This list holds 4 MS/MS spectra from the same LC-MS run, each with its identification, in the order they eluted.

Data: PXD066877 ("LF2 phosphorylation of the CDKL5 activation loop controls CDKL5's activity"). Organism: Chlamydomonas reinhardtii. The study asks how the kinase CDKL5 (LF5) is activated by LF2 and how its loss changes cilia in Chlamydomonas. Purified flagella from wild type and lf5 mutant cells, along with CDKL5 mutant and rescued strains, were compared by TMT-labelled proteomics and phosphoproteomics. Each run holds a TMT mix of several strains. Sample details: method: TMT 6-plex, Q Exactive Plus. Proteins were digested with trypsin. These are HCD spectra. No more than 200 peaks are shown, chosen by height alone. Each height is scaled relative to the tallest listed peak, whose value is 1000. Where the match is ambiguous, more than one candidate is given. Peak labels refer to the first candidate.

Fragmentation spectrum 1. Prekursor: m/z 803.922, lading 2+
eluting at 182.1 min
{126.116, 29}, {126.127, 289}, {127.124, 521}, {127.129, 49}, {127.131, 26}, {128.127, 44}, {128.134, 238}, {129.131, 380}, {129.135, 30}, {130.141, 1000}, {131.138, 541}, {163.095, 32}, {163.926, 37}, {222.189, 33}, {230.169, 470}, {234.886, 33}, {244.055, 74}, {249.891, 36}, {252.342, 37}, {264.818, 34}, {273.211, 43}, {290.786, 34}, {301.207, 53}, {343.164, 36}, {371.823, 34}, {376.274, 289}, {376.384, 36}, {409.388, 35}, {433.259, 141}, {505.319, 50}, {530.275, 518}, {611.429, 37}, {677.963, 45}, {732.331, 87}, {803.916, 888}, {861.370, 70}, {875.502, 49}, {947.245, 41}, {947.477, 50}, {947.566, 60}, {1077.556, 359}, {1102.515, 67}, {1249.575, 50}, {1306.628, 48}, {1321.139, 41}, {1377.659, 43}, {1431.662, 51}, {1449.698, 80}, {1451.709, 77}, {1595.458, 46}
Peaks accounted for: 376.274 = y1 +K[TMT6plex]; 505.319 = y2 +E; 875.502 = y5 +ELQ; 1077.556 = y7 +SD; 1306.628 = y10 +GGN[Deamidated]; 301.207 = b1 +[TMT6plex]-A; 530.275 = b4 +GGN[Deamidated]; 732.331 = b6 +SD; 861.370 = b7 +E; 1102.515 = b9 +LQ; 273.211 = a1; 803.916 = p^2+; 230.169 = tag ion; 126.116 = tag reporter; 126.127 = tag reporter; 127.124 = tag reporter; 127.129 = tag reporter; 127.131 = tag reporter; 128.127 = tag reporter; 128.134 = tag reporter; 129.131 = tag reporter; 129.135 = tag reporter; 130.141 = tag reporter; 131.138 = tag reporter
Best hit: [TMT6plex]-AGGN[Deamidated]SDELQEK[TMT6plex] - very strong, 99%
Calculated monoisotopic mass: 1605.8252 Da
Explained intensity: 83%
Cleavages seen: 6 of 10

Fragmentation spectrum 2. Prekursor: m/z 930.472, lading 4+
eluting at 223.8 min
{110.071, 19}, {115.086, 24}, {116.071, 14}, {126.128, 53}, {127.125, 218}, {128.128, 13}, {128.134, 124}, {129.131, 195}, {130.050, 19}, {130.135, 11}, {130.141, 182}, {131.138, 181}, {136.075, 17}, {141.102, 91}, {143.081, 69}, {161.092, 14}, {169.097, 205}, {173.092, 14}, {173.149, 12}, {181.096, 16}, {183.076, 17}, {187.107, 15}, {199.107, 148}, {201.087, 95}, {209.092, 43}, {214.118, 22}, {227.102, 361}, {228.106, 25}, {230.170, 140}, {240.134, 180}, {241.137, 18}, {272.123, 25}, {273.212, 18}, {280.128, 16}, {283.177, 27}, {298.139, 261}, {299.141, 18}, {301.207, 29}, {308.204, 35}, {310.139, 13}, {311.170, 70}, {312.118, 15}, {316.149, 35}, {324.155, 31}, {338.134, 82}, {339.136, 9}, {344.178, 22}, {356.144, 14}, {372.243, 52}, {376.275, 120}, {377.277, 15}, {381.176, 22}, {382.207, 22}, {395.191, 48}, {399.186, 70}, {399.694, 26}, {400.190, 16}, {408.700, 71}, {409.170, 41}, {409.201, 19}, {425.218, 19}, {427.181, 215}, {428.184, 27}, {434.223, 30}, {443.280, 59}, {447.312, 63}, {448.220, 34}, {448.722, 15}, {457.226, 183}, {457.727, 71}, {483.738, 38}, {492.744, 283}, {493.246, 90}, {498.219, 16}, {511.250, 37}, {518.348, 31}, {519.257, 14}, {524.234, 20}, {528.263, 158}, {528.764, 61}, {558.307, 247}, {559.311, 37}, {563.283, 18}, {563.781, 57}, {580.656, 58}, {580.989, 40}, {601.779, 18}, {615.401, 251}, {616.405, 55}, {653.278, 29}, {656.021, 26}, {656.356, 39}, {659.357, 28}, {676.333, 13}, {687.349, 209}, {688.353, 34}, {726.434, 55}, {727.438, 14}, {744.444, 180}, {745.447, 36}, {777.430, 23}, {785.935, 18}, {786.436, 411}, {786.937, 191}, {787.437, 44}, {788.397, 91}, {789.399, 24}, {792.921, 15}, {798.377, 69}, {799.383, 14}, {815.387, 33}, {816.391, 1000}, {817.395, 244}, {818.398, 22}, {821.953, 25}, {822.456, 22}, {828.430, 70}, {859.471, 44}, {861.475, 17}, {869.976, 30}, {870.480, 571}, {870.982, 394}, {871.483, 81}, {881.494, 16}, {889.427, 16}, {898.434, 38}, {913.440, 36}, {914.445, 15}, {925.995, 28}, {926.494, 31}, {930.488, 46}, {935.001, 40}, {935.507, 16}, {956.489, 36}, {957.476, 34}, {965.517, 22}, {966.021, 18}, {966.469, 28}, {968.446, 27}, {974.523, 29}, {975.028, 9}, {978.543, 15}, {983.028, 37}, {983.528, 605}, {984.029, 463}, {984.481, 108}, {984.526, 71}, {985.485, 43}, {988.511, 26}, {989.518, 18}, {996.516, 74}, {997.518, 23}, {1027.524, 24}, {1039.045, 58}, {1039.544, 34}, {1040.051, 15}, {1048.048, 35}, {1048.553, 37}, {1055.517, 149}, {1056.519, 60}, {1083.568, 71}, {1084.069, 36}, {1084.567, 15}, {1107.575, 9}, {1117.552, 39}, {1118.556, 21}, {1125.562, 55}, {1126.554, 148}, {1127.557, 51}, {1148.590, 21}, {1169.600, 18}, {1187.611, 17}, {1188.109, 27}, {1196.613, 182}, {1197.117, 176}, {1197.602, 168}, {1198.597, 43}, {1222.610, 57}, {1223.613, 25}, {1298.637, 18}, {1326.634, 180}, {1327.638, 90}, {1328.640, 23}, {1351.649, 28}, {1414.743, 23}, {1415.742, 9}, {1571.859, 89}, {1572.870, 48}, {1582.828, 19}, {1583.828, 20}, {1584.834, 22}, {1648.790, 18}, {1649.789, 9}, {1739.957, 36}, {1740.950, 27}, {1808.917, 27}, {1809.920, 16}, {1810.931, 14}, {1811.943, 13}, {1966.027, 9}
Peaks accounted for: 376.275 = y1 +K[TMT6plex]; 447.312 = y2 +A; 518.348 = y3 +A; 615.401 = y4 +P; 308.204 = y4^2+; 744.444 = y5 +E; 859.471 = y6 +D; 988.511 = y7 +E; 1117.552 = y8 +E; 1571.859 = y10 +PK[TMT6plex]; 786.436 = y10^2+; 821.953 = y11^2+ +A; 1739.957 = y12 +P; 870.480 = y12^2+; 580.656 = y12^3+; 935.001 = y13^2+ +E; 983.528 = y14^2+ +P; 656.021 = y14^3+; 1048.048 = y15^2+ +E; 1083.568 = y16^2+ +A; 1196.613 = y18^2+ +PE; 301.207 = b1 +[TMT6plex]-A; 372.243 = b2 +A; 443.280 = b3 +A; 558.307 = b4 +D; 687.349 = b5 +E; 816.391 = b6 +E; 913.440 = b7 +P; 984.481 = b8 +A; 1055.517 = b9 +A; 1126.554 = b10 +A; 1326.634 = b12 +AE; 726.434 = y5-H2O; 777.430 = y10-H2O^2+; 861.475 = y12-H2O^2+; 925.995 = y13-H2O^2+; 974.523 = y14-H2O^2+; 1039.045 = y15-H2O^2+; 1187.611 = y18-H2O^2+; 798.377 = b6-H2O; 966.469 = b8-H2O; 273.212 = a1; 659.357 = a5; 788.397 = a6; 956.489 = a8; 1027.524 = a9; 1298.637 = a12; 115.086 = internal-AA-CO; 141.102 = internal-PA-CO; 143.081 = internal-AA; 169.097 = internal-PA; 173.092 = internal-AE-CO; 183.076 = internal-AE-H2O; 199.107 = internal-EP-CO; 201.087 = internal-AE; 209.092 = internal-EP-H2O; 214.118 = internal-AAA; 227.102 = internal-EP; 240.134 = internal-PAA; 272.123 = internal-AAE; 280.128 = internal-EPA-H2O; 298.139 = internal-EPA; 311.170 = internal-PAAA; 324.155 = internal-PEP; 338.134 = internal-EEP-H2O; 356.144 = internal-EEP; 382.207 = internal-PAAAA; 395.191 = internal-PEPA; 427.181 = internal-EEPA; 511.250 = internal-PAAAAE; 524.234 = internal-PEAEP; 653.278 = internal-PEAEPE; 828.430 = internal-PK[TMT6plex]EED; 881.494 = internal-PAPK[TMT6plex]EE; 957.476 = internal-PK[TMT6plex]EEDE; 230.170 = tag ion; 126.128 = tag reporter; 127.125 = tag reporter; 128.128 = tag reporter; 128.134 = tag reporter; 129.131 = tag reporter; 130.135 = tag reporter; 130.141 = tag reporter; 131.138 = tag reporter; 228.106 = internal-EP isotope; 241.137 = internal-PAA isotope; 299.141 = internal-EPA isotope; 339.136 = internal-EEP-H2O isotope; 377.277 = y1 isotope; 428.184 = internal-EEPA isotope; 559.311 = b4 isotope; 580.989 = y12^3+ isotope; 616.405 = y4 isotope; 656.356 = y14^3+ isotope; 688.353 = b5 isotope; 727.438 = y5-H2O isotope; 745.447 = y5 isotope; 786.937 = y10^2+ isotope; 787.437 = y10^2+ 2nd isotope; 789.399 = a6 isotope; 799.383 = b6-H2O isotope; 817.395 = b6 isotope; 818.398 = b6 2nd isotope; 822.456 = y11^2+ isotope; 870.982 = y12^2+ isotope; 871.483 = y12^2+ 2nd isotope; 914.445 = b7 isotope; 926.494 = y13-H2O^2+ isotope; 935.507 = y13^2+ isotope; 975.028 = y14-H2O^2+ isotope; 984.029 = y14^2+ isotope; 984.526 = y14^2+ 2nd isotope; 985.485 = b8 isotope; 989.518 = y7 isotope; 1039.544 = y15-H2O^2+ isotope; 1040.051 = y15-H2O^2+ 2nd isotope; 1048.553 = y15^2+ isotope; 1056.519 = b9 isotope; 1084.069 = y16^2+ isotope; 1084.567 = y16^2+ 2nd isotope; 1118.556 = y8 isotope; 1127.557 = b10 isotope; 1188.109 = y18-H2O^2+ isotope; 1197.117 = y18^2+ isotope; 1327.638 = b12 isotope; 1328.640 = b12 2nd isotope; 1572.870 = y10 isotope; 1740.950 = y12 isotope
Best hit: [TMT6plex]-AAADEEPAAAAEPEAEPEPAPK[TMT6plex]EEDEPAAK[TMT6plex] isolated at M+1 - very strong, 99%
Calculated monoisotopic mass: 3716.8513 Da
Explained intensity: 82%
Cleavages seen: 26 of 29

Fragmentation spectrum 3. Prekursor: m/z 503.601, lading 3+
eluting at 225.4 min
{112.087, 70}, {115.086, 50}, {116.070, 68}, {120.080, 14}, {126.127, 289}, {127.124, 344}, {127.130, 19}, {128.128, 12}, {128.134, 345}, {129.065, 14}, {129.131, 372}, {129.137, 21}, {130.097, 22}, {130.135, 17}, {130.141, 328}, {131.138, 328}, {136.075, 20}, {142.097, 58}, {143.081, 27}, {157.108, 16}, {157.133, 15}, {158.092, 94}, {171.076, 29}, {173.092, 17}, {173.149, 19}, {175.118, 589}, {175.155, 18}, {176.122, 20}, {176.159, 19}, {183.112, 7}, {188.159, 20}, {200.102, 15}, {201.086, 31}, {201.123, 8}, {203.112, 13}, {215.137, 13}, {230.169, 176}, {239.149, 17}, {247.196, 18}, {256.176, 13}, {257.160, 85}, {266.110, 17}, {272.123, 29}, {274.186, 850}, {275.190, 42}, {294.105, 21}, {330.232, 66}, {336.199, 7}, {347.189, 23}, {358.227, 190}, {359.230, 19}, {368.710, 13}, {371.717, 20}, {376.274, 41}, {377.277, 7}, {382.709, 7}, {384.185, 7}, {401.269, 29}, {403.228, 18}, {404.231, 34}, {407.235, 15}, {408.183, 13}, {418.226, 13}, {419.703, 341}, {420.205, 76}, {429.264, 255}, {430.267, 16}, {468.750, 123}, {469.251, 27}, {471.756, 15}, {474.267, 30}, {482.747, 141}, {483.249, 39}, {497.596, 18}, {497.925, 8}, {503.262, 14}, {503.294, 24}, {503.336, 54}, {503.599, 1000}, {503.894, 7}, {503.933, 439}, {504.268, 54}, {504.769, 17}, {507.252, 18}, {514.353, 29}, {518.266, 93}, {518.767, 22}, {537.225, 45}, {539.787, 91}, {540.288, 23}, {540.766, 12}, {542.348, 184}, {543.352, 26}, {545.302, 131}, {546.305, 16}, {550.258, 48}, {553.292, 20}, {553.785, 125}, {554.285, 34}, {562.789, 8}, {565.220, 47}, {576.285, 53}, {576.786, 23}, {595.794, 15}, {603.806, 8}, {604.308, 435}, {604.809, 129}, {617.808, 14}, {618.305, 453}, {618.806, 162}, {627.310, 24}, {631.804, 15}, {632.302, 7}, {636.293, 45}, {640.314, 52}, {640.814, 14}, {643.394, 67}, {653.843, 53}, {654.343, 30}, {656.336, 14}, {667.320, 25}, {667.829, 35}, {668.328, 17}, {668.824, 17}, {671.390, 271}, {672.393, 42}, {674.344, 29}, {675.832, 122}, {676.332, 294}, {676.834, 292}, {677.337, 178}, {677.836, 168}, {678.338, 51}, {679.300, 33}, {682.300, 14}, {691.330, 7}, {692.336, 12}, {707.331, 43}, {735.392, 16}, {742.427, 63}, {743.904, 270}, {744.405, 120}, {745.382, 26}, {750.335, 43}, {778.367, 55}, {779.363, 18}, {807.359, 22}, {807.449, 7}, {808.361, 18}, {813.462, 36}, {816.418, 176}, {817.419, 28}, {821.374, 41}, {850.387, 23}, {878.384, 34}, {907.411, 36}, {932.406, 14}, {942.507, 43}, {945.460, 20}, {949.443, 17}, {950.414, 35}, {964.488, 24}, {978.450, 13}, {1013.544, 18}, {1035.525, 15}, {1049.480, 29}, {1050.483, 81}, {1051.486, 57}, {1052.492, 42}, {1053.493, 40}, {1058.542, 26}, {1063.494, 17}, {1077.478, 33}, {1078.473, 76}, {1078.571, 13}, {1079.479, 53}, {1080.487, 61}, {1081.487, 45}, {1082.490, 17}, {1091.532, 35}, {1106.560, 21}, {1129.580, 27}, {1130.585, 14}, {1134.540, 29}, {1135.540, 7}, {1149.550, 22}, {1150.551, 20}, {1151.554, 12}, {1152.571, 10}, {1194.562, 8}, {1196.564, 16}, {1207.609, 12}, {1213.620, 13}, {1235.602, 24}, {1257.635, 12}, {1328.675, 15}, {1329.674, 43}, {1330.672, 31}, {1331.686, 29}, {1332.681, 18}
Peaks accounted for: 175.118 = y1 +R; 274.186 = y2 +V; 403.228 = y3 +E; 474.267 = y4 +A; 545.302 = y5 +A; 384.185 = y7^2+ +AE[Cation:Na]; 419.703 = y8^2+ +A; 540.766 = y10^2+ +LE; 576.285 = y11^2+ +A; 358.227 = b1 +[TMT6plex]-Q; 429.264 = b2 +A; 542.348 = b3 +L; 671.390 = b4 +E; 742.427 = b5 +A; 813.462 = b6 +A; 964.488 = b7 +E[Cation:Na]; 1035.525 = b8 +A; 1106.560 = b9 +A; 1235.602 = b10 +E; 157.108 = y1-H2O; 158.092 = y1-NH3; 256.176 = y2-H2O; 257.160 = y2-NH3; 679.300 = y6-NH3; 750.335 = y7-NH3; 821.374 = y8-NH3; 950.414 = y9-NH3; 1063.494 = y10-NH3; 1134.540 = y11-NH3; 330.232 = a1; 401.269 = a2; 514.353 = a3; 643.394 = a4; 1078.571 = a9; 1207.609 = a10; 497.596 = p-H2O^3+; 503.599 = p^3+; 115.086 = internal-AA-CO; 143.081 = internal-AA; 173.092 = internal-EA-CO; 201.086 = internal-EA; 272.123 = internal-EAA; 294.105 = internal-AAE[Cation:Na]; 112.087 = imm. R-NH3; 230.169 = tag ion; 126.127 = tag reporter; 127.124 = tag reporter; 127.130 = tag reporter; 128.128 = tag reporter; 128.134 = tag reporter; 129.131 = tag reporter; 129.137 = tag reporter; 130.135 = tag reporter; 130.141 = tag reporter; 131.138 = tag reporter; 176.122 = y1 isotope; 275.190 = y2 isotope; 359.230 = b1 isotope; 420.205 = y8^2+ isotope; 430.267 = b2 isotope; 497.925 = p-H2O^3+ isotope; 503.933 = p^3+ isotope; 504.268 = p^3+ 2nd isotope; 543.352 = b3 isotope; 546.305 = y5 isotope; 576.786 = y11^2+ isotope; 672.393 = b4 isotope; 1135.540 = y11-NH3 isotope
Best hit: [TMT6plex]-QALEAAEAAEVR and a sodium ion in place of a proton (+21.982 Da), position not fixed by the fragments - strong, 90%

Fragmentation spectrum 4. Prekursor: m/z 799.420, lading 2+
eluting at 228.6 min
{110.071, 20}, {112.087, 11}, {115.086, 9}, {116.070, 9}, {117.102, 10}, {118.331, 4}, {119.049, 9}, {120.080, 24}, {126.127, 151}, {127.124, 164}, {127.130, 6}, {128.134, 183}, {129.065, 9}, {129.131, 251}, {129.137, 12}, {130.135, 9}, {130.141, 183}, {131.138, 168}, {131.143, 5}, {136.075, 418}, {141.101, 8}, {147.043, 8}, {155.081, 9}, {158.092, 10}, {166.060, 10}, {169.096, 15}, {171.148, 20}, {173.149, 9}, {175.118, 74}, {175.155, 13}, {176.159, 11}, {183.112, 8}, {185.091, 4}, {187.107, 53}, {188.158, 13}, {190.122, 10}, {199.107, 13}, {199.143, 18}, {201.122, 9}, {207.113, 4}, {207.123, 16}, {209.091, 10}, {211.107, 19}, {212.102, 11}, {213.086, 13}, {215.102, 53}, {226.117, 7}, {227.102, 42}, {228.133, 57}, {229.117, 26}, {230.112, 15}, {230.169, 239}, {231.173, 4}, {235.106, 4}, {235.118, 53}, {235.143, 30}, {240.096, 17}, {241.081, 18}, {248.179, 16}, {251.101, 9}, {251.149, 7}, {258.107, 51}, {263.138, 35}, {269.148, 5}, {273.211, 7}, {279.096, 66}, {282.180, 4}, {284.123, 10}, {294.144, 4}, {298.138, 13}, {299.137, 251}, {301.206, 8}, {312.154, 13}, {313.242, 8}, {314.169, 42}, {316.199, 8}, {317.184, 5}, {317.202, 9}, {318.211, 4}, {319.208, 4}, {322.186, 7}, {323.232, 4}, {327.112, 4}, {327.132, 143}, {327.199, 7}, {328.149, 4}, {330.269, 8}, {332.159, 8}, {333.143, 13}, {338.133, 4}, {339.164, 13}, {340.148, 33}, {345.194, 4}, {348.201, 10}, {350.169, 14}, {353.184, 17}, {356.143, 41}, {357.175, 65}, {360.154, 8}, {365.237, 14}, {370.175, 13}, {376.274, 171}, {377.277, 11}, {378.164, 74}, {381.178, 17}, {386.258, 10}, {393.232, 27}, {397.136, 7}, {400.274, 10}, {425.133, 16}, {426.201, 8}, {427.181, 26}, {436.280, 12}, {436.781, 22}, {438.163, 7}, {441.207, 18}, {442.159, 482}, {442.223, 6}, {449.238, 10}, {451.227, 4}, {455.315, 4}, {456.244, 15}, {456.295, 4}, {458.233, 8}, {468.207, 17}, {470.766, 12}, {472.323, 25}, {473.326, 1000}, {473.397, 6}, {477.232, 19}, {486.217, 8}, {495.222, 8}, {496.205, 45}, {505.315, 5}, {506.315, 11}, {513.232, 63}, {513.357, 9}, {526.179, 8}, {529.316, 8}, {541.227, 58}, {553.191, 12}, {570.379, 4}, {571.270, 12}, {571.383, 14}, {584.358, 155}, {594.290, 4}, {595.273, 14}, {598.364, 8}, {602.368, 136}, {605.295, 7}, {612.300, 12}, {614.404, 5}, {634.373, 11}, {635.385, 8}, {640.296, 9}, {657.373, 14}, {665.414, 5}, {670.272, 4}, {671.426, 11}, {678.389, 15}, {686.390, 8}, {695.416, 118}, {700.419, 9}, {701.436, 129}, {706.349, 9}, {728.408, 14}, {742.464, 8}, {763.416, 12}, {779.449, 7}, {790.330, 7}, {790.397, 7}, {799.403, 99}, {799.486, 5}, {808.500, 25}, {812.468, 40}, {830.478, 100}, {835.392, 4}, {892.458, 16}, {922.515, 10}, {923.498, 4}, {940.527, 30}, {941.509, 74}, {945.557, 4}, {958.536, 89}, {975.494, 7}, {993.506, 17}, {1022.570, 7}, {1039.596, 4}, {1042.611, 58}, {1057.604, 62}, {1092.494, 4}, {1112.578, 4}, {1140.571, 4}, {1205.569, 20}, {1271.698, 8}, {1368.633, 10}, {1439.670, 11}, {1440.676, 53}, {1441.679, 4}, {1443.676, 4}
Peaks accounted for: 376.274 = y1 +K[TMT6plex]; 473.326 = y2 +P; 602.368 = y3 +E; 701.436 = y4 +V; 830.478 = y5 +E; 958.536 = y6 +Q; 1057.604 = y7 +V; 1271.698 = y9 +DV; 327.132 = b2 +YY; 442.159 = b3 +D; 541.227 = b4 +V; 640.296 = b5 +V; 455.315 = y2-H2O; 456.295 = y2-NH3; 584.358 = y3-H2O; 812.468 = y5-H2O; 940.527 = y6-H2O; 941.509 = y6-NH3; 470.766 = y6-H2O^2+; 1039.596 = y7-H2O; 299.137 = a2; 513.232 = a4; 612.300 = a5; 171.148 = internal-VV-CO; 187.107 = internal-DV-CO; 199.107 = internal-EP-CO; 199.143 = internal-VV; 201.122 = internal-EV-CO; 209.091 = internal-EP-H2O; 211.107 = internal-EV-H2O; 215.102 = internal-DV; 227.102 = internal-EP; 228.133 = internal-VQ; 229.117 = internal-EV; 230.112 = internal-QE-CO; 240.096 = internal-QE-H2O; 251.101 = internal-YD-CO; 258.107 = internal-QE; 279.096 = internal-YD; 314.169 = internal-DVV; 327.199 = internal-VVQ; 339.164 = internal-VQE-H2O; 357.175 = internal-VQE; 378.164 = internal-YDV; 456.244 = internal-VVQE; 477.232 = internal-YDVV; 486.217 = internal-QEVE; 136.075 = imm. Y; 230.169 = tag ion; 126.127 = tag reporter; 127.124 = tag reporter; 127.130 = tag reporter; 128.134 = tag reporter; 129.131 = tag reporter; 129.137 = tag reporter; 130.135 = tag reporter; 130.141 = tag reporter; 131.138 = tag reporter; 131.143 = tag reporter; 231.173 = tag ion isotope; 377.277 = y1 isotope
Best hit: YYDVVQEVEPK[TMT6plex] - very strong, 99%
Calculated monoisotopic mass: 1596.8238 Da
Explained intensity: 75%
Cleavages seen: 9 of 10